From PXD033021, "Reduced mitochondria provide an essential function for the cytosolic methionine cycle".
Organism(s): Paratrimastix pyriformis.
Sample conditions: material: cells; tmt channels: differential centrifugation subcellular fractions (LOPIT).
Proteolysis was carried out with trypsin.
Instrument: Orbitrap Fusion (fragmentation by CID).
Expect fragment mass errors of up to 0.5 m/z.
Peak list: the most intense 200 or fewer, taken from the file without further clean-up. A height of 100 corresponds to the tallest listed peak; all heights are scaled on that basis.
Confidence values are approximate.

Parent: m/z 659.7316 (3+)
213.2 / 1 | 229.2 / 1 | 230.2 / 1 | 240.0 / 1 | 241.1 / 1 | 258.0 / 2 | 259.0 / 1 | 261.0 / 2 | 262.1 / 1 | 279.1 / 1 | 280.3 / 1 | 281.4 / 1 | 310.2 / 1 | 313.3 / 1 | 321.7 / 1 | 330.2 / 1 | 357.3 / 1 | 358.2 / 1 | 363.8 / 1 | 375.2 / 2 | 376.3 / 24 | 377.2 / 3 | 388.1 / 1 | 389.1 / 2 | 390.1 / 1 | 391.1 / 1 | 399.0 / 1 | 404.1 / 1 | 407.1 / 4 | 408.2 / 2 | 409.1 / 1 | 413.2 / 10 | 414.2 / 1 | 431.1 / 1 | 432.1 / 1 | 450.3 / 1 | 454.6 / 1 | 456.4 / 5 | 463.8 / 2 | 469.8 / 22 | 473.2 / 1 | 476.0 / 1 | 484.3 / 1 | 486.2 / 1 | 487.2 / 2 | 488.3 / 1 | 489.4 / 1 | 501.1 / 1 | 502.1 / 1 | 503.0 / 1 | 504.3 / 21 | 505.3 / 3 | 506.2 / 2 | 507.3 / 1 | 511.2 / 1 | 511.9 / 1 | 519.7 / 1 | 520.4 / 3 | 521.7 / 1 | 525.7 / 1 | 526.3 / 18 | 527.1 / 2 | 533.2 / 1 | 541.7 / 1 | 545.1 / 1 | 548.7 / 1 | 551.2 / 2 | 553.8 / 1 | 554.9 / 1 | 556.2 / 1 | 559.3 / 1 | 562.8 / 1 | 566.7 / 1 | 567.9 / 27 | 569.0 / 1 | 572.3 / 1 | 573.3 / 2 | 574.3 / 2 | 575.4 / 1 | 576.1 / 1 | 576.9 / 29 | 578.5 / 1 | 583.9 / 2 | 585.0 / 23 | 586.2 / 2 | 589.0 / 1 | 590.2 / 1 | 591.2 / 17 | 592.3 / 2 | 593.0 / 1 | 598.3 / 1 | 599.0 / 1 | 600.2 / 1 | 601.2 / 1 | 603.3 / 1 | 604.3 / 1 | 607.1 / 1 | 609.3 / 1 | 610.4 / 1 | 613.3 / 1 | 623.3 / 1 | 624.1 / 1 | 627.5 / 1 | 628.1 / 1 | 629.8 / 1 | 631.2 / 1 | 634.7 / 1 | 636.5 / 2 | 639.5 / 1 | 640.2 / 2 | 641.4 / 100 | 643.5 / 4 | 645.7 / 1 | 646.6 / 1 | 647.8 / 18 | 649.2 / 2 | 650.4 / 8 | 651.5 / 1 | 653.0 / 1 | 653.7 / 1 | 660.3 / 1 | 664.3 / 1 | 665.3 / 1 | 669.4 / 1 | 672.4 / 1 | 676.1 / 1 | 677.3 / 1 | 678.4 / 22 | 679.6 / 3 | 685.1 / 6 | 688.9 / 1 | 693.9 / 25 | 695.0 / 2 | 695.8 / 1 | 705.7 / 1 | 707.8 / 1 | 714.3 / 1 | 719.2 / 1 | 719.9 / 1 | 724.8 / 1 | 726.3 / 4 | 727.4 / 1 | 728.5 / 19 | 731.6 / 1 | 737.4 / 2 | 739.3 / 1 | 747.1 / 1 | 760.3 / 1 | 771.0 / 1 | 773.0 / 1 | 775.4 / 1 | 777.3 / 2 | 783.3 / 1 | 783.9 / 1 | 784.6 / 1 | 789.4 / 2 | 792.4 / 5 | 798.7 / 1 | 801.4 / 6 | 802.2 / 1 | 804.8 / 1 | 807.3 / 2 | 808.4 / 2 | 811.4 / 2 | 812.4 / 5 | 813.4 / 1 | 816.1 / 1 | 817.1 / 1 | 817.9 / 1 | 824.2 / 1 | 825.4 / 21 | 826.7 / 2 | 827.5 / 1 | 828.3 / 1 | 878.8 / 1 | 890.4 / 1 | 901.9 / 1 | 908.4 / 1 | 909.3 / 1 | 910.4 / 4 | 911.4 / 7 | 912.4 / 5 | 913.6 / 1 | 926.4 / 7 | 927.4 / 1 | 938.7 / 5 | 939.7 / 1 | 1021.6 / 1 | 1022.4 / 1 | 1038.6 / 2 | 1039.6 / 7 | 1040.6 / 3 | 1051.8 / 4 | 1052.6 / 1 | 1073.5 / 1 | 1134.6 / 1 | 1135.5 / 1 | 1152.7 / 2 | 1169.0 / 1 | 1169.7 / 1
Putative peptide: (tmt)-GTPLAGVLLTFSSQK(tmt)
Reliability: 99%
Not ruled out: none
Elemental formula: C85[13C]8H155N19[15N]2O25
Matched intensity: 65%
Bond coverage: 7 of 14
Protein: Nodal modulator 3 (PAPYR_3891, A0ABQ8UQM5)
Location: 846-860
Precursor neutral mass: 1976.173 Da
Peptide ends: one end was not made by the enzyme
Order taken from the database: G1-G6, V7-L8, T10-F11
Peaks accounted for: 376.3: y1, 377.2: y1 iso1, 413.2: b7++ or y5++, 469.8: b8++, 504.3: y2, 505.3: y2 iso1, 520.4: y7++, 526.3: b9++, 567.9: b10-H2O++ or y8-H2O++, 574.3: y3-NH3, 575.4: y3-NH3 iso1, 576.9: y8++ or b10++, 591.2: y3, 592.3: y3 iso1, 641.4: b11-H2O++, 650.4: b11++, 678.4: y4, 685.1: b12-H2O++, 693.9: b12++, 726.3: b6, 727.4: b6 iso1, 728.5: b13-H2O++, 792.4: b14-H2O++, 801.4: b14++, 825.4: y5 or b7, 926.4: y6, 927.4: y6 iso1, 1039.6: y7, 1040.6: y7 iso1, 1051.8: b9, 1052.6: b9 iso1